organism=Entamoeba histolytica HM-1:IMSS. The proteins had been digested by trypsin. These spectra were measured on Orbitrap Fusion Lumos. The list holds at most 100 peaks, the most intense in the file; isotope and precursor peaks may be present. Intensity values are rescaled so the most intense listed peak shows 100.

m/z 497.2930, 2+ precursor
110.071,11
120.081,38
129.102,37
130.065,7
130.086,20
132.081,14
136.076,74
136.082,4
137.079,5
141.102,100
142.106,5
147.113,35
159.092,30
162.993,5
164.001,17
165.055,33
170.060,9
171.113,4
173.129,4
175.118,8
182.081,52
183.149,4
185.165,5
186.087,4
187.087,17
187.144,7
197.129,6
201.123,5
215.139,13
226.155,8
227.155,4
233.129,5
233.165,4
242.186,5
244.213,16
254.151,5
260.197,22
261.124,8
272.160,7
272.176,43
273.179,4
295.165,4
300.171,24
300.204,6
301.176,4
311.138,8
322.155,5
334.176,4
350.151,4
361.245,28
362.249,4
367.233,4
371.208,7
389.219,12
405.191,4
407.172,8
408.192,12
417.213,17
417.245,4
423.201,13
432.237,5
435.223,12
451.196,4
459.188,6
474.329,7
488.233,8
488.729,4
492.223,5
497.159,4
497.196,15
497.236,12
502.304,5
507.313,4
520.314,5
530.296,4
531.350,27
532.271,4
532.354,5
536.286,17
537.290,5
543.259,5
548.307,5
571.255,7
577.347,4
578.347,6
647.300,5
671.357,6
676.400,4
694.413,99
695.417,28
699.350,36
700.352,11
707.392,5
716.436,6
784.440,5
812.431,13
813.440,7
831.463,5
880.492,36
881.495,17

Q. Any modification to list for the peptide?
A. Negative.

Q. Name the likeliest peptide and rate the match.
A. IWYGITLK (almost certain)

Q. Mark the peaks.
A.
129.10,y1-H2O
130.09,y1-NH3
136.08,imm. Y
137.08,imm. Y 13C
147.11,y1
159.09,imm. W
242.19,y2-H2O
254.15,internal GIT-H2O
260.20,y2
272.16,internal GIT
272.18,a2
273.18,a2 13C
300.17,b2
301.18,b2 13C
334.18,internal YGI
361.25,y3
362.25,y3 13C
407.17,internal WYG
432.24,y7-NH3^2
435.22,internal YGIT
474.33,y4
531.35,y5
532.35,y5 13C
676.40,y6-H2O
694.41,y6
695.42,y6 13C
880.49,y7
881.50,y7 13C

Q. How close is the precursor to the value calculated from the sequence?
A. The calculated m/z equals 497.2920; accordingly, the error equals +2.0 ppm.

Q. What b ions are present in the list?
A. b2.

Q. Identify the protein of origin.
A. AP-3 complex subunit delta (EHI_164810, C4M1X4), residues 982 to 989 (not unique: other genes encoding it, 1).

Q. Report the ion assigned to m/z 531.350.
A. The annotation at m/z 531.350 is y5, which stands for the last 5 residues (GITLK), charge 1+.